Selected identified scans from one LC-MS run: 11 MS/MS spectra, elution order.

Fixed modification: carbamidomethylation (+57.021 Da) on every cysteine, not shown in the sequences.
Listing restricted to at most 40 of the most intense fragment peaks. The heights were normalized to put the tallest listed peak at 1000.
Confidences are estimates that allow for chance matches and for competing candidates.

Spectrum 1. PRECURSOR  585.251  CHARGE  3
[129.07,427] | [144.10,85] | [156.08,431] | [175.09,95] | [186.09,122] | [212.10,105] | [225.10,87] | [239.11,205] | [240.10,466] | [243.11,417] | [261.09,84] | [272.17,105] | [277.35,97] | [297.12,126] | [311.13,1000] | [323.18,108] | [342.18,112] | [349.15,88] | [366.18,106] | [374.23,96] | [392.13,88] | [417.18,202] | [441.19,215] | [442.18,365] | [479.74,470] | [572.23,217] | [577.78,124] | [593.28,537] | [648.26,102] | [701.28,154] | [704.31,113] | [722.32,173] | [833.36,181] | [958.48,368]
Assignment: QQAMMEGQQEGGHVSH
ID confidence: 0.90
Explained intensity: 69% | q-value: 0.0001
Peaks accounted for: 156.08 y(1), 186.09 internal GQ, 225.10 y(2)-H2O, 239.11 b(2)-H2O, 240.10 b(2)-NH3, 243.11 y(2), 261.09 internal ME, 311.13 b(3)-NH3, 342.18 y(3), 392.13 internal MME, 417.18 y(8)-NH3++, 441.19 b(4)-H2O, 442.18 b(4)-NH3, 572.23 b(5)-H2O, 593.28 y(6), 648.26 y(12)++, 701.28 b(6)-H2O, 704.31 y(7)-H2O, 722.32 y(7), 833.36 y(8)-NH3

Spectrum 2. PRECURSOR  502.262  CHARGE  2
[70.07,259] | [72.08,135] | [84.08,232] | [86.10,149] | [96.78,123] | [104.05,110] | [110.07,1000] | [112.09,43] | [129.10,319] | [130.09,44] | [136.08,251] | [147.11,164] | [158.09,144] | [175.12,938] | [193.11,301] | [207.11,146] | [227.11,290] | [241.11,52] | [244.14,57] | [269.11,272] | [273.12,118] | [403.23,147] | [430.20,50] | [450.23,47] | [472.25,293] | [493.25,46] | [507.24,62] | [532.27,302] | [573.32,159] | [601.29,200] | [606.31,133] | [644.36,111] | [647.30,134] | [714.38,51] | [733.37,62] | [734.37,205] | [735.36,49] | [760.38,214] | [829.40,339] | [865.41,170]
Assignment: SRLDEIDR
ID confidence: 0.99
Explained intensity: 44% | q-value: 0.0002
Peaks accounted for: 86.10 imm L/I, 112.09 imm R-NH3, 158.09 y(1)-NH3, 175.12 y(1), 227.11 b(2)-NH3, 244.14 b(2), 273.12 y(2)-NH3, 403.23 y(3), 450.23 y(7)-NH3++, 472.25 b(4), 532.27 y(4), 601.29 b(5), 647.30 y(5), 714.38 b(6), 760.38 y(6), 829.40 b(7)

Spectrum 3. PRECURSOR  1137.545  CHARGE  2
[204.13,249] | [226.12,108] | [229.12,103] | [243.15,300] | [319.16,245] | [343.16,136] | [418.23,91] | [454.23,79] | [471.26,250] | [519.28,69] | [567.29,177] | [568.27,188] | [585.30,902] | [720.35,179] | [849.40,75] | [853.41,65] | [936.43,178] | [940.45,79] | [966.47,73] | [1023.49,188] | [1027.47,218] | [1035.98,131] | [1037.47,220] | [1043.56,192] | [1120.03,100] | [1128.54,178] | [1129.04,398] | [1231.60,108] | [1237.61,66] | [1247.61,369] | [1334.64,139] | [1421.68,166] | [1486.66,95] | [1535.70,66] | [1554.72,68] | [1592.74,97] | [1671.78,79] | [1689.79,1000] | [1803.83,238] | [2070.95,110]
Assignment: VENKNPGNSSPITSESNTVDGK
ID confidence: 0.99
Explained intensity: 92% | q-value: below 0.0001
Peaks accounted for: 204.13 y(2), 229.12 b(2), 243.15 internal NK, 319.16 y(3), 343.16 b(3), 418.23 y(4), 454.23 b(4)-NH3, 471.26 b(4), 519.28 y(5), 567.29 b(5)-H2O, 568.27 b(5)-NH3, 585.30 b(5), 720.35 y(7), 849.40 y(8), 853.41 b(8), 936.43 y(9), 940.45 b(9), 966.47 y(19)++, 1023.49 y(20)++, 1027.47 b(10), 1035.98 b(20)++, 1037.47 y(10), 1128.54 parent-H2O++, 1129.04 parent-NH3++, 1237.61 b(12), 1247.61 y(12), 1334.64 y(13), 1421.68 y(14), 1535.70 y(15), 1554.72 b(15), 1592.74 y(16), 1671.78 y(17)-H2O, 1689.79 y(17), 1803.83 y(18), 2070.95 b(20)

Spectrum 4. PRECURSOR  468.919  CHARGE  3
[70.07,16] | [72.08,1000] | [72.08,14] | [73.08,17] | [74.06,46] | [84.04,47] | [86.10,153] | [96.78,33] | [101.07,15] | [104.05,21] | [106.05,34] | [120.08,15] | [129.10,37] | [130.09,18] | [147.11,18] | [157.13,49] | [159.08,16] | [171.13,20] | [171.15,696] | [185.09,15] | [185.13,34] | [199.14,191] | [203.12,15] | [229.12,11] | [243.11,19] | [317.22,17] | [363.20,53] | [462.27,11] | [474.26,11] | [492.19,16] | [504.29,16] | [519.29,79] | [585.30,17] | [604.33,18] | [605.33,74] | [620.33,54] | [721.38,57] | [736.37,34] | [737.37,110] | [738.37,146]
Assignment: IASANQVTTGVTSR
ID confidence: 0.99
Explained intensity: 51% | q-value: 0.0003
Peaks accounted for: 72.08 imm V, 74.06 imm T, 84.04 imm Q-NH3, 86.10 imm L/I, 101.07 imm Q, 157.13 a(2), 159.08 internal AS, 185.13 b(2), 243.11 internal NQ, 363.20 y(3), 462.27 y(4), 519.29 y(5), 585.30 b(6), 620.33 y(6), 721.38 y(7)

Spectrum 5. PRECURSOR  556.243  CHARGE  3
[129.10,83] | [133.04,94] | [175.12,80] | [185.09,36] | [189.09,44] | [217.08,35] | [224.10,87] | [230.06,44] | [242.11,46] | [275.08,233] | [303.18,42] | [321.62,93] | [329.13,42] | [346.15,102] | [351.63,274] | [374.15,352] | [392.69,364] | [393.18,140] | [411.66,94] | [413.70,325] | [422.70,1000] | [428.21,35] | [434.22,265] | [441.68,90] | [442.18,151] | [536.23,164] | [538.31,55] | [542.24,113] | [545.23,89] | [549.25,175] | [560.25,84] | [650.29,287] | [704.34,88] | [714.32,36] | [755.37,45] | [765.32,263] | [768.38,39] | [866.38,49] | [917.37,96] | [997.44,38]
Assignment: CNVVSPGSTDTDMQR
ID confidence: 0.99
Explained intensity: 42% | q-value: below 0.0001
Peaks accounted for: 133.04 a(1), 175.12 y(1), 224.10 internal SPG-H2O, 242.11 internal SPG, 275.08 b(2), 303.18 y(2), 346.15 a(3), 374.15 b(3), 434.22 y(3), 542.24 b(5)-H2O, 545.23 y(10)-H2O++, 549.25 y(4), 560.25 b(5), 650.29 y(5), 714.32 b(7), 765.32 y(6), 866.38 y(7)

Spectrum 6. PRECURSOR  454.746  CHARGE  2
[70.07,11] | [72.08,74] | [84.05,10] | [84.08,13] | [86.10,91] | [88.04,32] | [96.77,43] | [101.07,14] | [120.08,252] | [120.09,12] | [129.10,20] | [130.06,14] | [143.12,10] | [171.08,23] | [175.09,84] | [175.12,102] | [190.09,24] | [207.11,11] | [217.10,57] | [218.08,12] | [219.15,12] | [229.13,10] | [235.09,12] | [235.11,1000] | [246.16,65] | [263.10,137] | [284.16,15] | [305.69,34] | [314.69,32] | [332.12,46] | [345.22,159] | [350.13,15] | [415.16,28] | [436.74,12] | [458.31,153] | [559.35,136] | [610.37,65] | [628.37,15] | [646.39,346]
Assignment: DFSTLVAR
ID confidence: 0.99
Explained intensity: 83% | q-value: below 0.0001
Peaks accounted for: 72.08 imm V, 86.10 imm L/I, 88.04 a(1), 120.08 imm F, 175.12 y(1), 229.13 y(2)-NH3, 235.11 a(2), 246.16 y(2), 263.10 b(2), 314.69 y(6)-H2O++, 332.12 b(3)-H2O, 345.22 y(3), 350.13 b(3), 458.31 y(4), 559.35 y(5), 628.37 y(6)-H2O, 646.39 y(6)

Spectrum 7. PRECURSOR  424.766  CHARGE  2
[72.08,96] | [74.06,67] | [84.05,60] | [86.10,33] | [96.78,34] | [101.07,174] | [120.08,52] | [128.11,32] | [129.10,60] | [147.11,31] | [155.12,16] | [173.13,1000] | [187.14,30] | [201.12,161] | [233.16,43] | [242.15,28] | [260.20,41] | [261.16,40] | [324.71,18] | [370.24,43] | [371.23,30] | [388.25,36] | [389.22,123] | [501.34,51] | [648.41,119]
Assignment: TVFLQIK
ID confidence: 0.99
Explained intensity: 95% | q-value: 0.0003
Peaks accounted for: 72.08 imm V, 74.06 a(1), 84.05 imm Q-NH3, 86.10 imm L/I, 101.07 imm Q, 120.08 imm F, 129.10 y(1)-H2O, 147.11 y(1), 173.13 a(2), 201.12 b(2), 233.16 internal FL-CO, 242.15 internal LQ, 260.20 y(2), 261.16 internal FL, 324.71 y(5)++, 370.24 y(3)-H2O, 371.23 y(3)-NH3, 388.25 y(3), 389.22 internal FLQ, 501.34 y(4), 648.41 y(5)

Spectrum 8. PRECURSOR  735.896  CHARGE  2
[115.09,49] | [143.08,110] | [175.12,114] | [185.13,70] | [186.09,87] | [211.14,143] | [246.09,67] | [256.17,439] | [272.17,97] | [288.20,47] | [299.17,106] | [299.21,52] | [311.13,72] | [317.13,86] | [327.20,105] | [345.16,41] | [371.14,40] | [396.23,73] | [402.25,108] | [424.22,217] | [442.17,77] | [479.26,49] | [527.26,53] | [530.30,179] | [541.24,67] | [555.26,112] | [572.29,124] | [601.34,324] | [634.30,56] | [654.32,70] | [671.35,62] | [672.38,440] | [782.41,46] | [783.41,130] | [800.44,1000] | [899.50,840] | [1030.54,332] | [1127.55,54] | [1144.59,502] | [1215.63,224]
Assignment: AALANMVQAAQNLR
ID confidence: 0.99
Explained intensity: 87% | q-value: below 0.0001
Peaks accounted for: 115.09 a(2), 143.08 b(2), 175.12 y(1), 185.13 internal AL, 186.09 internal AN, 246.09 internal NM, 256.17 b(3), 288.20 y(2), 299.17 internal LAN, 299.21 a(4), 317.13 internal ANM, 327.20 b(4), 345.16 internal NMV, 402.25 y(3), 424.22 b(5)-NH3, 530.30 y(4), 555.26 b(6)-NH3, 572.29 b(6), 601.34 y(5), 671.35 b(7), 672.38 y(6), 783.41 y(7)-NH3, 800.44 y(7), 899.50 y(8), 1030.54 y(9), 1144.59 y(10), 1215.63 y(11)

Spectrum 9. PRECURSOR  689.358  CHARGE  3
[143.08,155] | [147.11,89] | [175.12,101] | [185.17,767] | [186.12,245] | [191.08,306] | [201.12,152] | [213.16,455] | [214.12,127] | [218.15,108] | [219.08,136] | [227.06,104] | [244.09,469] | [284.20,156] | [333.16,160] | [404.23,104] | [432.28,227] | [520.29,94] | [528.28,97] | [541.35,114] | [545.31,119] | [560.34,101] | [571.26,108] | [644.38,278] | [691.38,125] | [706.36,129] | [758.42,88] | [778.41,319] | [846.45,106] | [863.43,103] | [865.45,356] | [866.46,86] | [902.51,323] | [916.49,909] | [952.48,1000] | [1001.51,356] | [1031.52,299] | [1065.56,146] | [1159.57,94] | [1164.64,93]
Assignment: VIAFNVNQDISSSMQTLAK
ID confidence: 0.99
Explained intensity: 64% | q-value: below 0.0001
Peaks accounted for: 147.11 y(1), 185.17 a(2), 186.12 internal NV-CO, 201.12 y(2)-NH3, 213.16 b(2), 214.12 internal NV, 218.15 y(2), 244.09 internal QD, 284.20 b(3), 333.16 internal AFN, 432.28 y(4), 528.28 b(5)-NH3, 545.31 b(5), 560.34 y(5), 644.38 b(6), 691.38 y(6), 758.42 b(7), 778.41 y(7), 865.45 y(8), 952.48 y(9), 1001.51 b(9), 1065.56 y(10)
Probably mixed in: SMQDPIADMLTR, 2+, precursor 689.33. Ions: 175.12 y(1), 219.08 b(2), 520.29 y(4), 916.49 y(8), 1031.52 y(9), 1159.57 y(10)

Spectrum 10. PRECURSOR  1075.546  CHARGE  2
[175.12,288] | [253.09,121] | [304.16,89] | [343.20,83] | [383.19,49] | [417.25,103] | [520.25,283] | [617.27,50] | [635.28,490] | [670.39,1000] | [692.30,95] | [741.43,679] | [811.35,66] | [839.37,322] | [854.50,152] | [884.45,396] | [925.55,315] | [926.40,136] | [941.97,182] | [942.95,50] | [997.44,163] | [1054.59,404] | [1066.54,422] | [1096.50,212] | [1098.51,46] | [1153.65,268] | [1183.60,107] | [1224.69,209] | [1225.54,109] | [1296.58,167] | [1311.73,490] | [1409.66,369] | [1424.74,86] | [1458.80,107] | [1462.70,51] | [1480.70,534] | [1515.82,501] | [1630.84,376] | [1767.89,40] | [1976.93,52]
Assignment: GPLDHDGFSAVEAIAPGVIER
ID confidence: 0.99
Explained intensity: 95% | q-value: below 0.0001
Peaks accounted for: 175.12 y(1), 253.09 internal DH, 304.16 y(2), 383.19 b(4), 417.25 y(3), 520.25 b(5), 617.27 b(6)-H2O, 635.28 b(6), 670.39 y(6), 692.30 b(7), 741.43 y(7), 839.37 b(8), 854.50 y(8), 884.45 y(17)++, 925.55 y(9), 926.40 b(9), 941.97 y(18)++, 997.44 b(10), 1054.59 y(10), 1066.54 parent-H2O++, 1096.50 b(11), 1153.65 y(11), 1224.69 y(12), 1225.54 b(12), 1296.58 b(13), 1311.73 y(13), 1409.66 b(14), 1458.80 y(14), 1462.70 b(15)-H2O, 1480.70 b(15), 1515.82 y(15), 1630.84 y(16), 1767.89 y(17)

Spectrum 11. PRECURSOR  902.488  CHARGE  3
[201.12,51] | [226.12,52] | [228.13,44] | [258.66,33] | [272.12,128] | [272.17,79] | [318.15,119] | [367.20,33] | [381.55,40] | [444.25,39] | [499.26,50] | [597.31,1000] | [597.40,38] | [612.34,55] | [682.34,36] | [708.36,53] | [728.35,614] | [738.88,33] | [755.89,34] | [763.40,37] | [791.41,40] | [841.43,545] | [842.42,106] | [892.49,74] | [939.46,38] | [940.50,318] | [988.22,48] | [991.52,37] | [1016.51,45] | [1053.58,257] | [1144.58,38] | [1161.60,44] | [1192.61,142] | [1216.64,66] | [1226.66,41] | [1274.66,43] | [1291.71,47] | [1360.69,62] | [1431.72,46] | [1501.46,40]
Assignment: GNKGAALTTFISLAGSYLVLMPNNPR
ID confidence: 0.90
Explained intensity: 69% | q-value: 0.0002
Peaks accounted for: 201.12 internal IS, 272.17 y(2), 499.26 b(6), 597.31 y(5), 612.34 b(7), 728.35 y(6), 841.43 y(7), 940.50 y(8), 1053.58 y(9), 1144.58 b(12)-NH3, 1161.60 b(12), 1216.64 y(10), 1360.69 y(12), 1431.72 y(13)

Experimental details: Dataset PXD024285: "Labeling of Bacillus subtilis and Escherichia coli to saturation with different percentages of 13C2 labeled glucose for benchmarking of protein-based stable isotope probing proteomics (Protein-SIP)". Organisms in this study: Escherichia coli and Bacillus subtilis subsp. subtilis 6051-HGW. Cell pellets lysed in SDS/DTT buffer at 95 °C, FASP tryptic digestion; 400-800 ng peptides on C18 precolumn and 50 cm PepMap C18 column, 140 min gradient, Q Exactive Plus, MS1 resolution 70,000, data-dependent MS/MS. Recorded for this sample: strain: K12; material: cells; medium: M9 minimal medium with glucose; treatment: glucose-2-13C labeling; dose: 0% 13C2 glucose (natural abundance). Digestion was done with trypsin. The spectra come from Q Exactive Plus, and fragmentation was by HCD.